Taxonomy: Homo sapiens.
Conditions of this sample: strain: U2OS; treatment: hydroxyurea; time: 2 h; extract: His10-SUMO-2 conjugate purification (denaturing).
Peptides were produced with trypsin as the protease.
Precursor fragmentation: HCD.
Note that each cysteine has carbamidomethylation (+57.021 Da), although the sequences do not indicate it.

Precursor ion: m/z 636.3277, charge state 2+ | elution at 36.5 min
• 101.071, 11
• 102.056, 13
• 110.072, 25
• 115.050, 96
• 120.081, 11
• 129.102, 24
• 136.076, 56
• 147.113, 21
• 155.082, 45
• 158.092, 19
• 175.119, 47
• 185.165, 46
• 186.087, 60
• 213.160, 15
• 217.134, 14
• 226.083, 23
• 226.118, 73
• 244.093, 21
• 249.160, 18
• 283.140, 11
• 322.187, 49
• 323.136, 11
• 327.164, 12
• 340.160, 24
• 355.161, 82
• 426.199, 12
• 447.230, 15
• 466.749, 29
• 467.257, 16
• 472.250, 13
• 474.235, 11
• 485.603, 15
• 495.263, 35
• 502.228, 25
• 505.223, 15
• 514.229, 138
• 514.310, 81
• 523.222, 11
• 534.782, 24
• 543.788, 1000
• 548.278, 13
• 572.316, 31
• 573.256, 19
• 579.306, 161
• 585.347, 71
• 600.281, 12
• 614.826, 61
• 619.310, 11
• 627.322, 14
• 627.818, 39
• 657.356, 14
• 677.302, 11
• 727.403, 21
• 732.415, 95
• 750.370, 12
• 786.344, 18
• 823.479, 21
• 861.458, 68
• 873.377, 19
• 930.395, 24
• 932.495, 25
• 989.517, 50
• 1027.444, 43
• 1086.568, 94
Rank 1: [+43.0058]-AAPGAEFAPNKR (prob. 99%)
Modifications: carbamylation on the N-terminus; Calculated monoisotopic mass: 1270.6418 Da; Mass error: -0.8 ppm; Intensity explained: 71%; Cleavages seen: 9 of 11; Protein match: Non-POU domain-containing octamer-binding protein (NONO, Q15233); Organism: Homo sapiens; Observed mass: 1270.641 Da
Fragment annotation:
y10²⁺ 543.79
y11²⁺ 579.31
b1 115.05
y6 732.42
y10 1086.57
PGAE internal 355.16
y4 514.31
APG internal 226.12
y5 585.35
y7 861.46
b2 186.09
y9 989.52
y1 175.12
PG internal 155.08
parent-NH3²⁺ 627.82
y9²⁺ 495.26
y8²⁺ 466.75
y8 932.50
PGAEF internal 502.23
y10-H2O²⁺ 534.78
b4 340.16
a2 158.09
parent-H2O²⁺ 627.32
imm. E 102.06
b3 283.14
imm. F 120.08